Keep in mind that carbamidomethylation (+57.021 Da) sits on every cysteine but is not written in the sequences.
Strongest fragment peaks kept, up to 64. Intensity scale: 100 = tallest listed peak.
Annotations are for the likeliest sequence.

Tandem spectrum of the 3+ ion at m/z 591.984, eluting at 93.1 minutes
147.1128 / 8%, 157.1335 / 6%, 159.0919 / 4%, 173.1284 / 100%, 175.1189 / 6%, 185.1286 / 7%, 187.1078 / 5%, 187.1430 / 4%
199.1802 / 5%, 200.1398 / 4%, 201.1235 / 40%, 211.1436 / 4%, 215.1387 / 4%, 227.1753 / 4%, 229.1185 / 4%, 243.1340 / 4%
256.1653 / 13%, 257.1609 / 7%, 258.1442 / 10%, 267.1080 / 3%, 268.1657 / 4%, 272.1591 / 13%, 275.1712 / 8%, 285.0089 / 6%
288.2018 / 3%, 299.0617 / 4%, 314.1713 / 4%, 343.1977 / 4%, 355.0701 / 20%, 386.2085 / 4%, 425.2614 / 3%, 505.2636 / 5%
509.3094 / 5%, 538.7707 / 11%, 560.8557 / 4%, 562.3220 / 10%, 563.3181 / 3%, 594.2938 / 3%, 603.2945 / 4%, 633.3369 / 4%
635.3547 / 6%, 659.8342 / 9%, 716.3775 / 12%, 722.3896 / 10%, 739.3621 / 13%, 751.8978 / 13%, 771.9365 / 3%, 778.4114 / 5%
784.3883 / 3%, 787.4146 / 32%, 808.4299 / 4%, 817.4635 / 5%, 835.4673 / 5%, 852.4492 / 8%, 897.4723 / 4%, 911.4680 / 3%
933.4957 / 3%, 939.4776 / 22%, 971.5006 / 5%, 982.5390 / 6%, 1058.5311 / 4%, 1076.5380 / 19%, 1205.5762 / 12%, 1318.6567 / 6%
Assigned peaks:
147.1128,y1
275.1712,y2
505.2636,y4
739.3621,y6
852.4492,y7
939.4776,y8
1076.5380,y9
538.7707,y9^2
1205.5762,y10
603.2945,y10^2
1318.6567,y11
659.8342,y11^2
716.3775,y12^2
751.8978,y13^2
787.4146,y14^2
201.1235,b2
272.1591,b3
343.1977,b4
835.4673,b8
257.1609,y2-18
258.1442,y2-17
1058.5311,y9-18
594.2938,y10-18^2
778.4114,y14-18^2
817.4635,b8-18
173.1284,a2
157.1335,internal LA-28
185.1286,internal LA
199.1802,internal IL-28
215.1387,internal LE-28
227.1753,internal IL
243.1340,internal LE
256.1653,internal LAA
267.1080,internal EH
Likeliest peptide: SLAAILEHSLFSTEQK, 99%
Molecular formula: C79H128N20O26
Calculated mass: 1772.9309 Da
Explained intensity: 73%
Source protein: MORC family CW-type zinc finger protein 3 (MORC3, Q14149)
Position in protein: 165-180
Species: Homo sapiens
Precursor neutral mass: 1772.930 Da

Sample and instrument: The sample was taken from Homo sapiens. Conditions of this sample: strain: NB4; material: cells; medium: RPMI-1640; method: label-free nanoLC-MS/MS, Q Exactive, Top10 HCD. Fragmentation was done with HCD.